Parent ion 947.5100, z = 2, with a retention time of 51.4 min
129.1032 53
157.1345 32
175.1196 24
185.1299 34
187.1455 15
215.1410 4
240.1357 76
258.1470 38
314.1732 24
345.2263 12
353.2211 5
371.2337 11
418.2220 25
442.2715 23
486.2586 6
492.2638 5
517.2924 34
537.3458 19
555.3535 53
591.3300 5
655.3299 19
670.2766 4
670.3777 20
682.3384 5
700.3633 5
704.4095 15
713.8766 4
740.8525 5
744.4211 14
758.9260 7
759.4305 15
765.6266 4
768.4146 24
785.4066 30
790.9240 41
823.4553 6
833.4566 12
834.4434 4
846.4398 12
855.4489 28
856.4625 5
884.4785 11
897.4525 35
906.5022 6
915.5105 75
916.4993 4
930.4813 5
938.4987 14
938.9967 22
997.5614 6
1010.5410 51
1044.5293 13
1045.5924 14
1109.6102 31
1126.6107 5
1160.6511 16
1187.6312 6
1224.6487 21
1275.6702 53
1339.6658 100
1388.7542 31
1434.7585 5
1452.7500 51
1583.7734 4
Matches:
- AIEKIDDVLELYM(+15.99)GIR (99%)
Mass error: +7.2 ppm
Matched intensity: 80%
Cleavages seen: 13 of 15
From protein: PDZ domain-containing protein GIPC2 (GIPC2, Q8TF65)
Location: 246-261
Protein's organism: Homo sapiens
Precursor neutral mass: 1893.005 Da
Identified fragments: {"a_2": 157.1345, "y_1": 175.1196, "b_2": 185.1299, "internal EK-H2O": 240.1357, "internal EK": 258.1470, "b_3": 314.1732, "y_3": 345.2263, "internal IEK-H2O": 353.2211, "internal IEK": 371.2337, "b_4": 442.2715, "internal EKID": 486.2586, "y_4": 492.2638, "b_5-H2O": 537.3458, "b_5": 555.3535, "y_5-CH4SO": 591.3300, "y_5": 655.3299, "b_6": 670.3777, "y_6-CH4SO": 704.4095, "y_13-CH4SO++": 758.9260, "y_6": 768.4146, "b_7": 785.4066, "y_13++": 790.9240, "y_7-CH4SO": 833.4566, "y_14-H2O++": 846.4398, "y_14++": 855.4489, "b_8": 884.4785, "y_7": 897.4525, "parent-CH4SO++": 915.5105, "parent-H2O++": 938.4987, "parent-NH3++": 938.9967, "b_9": 997.5614, "y_8": 1010.5410, "y_9": 1109.6102, "b_10": 1126.6107, "y_10": 1224.6487, "y_11-CH4SO": 1275.6702, "y_11": 1339.6658, "y_12-CH4SO": 1388.7542, "y_12": 1452.7500}

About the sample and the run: The specimen is from Homo sapiens. The protein sample was treated with trypsin for digestion. Fragmentation | HCD.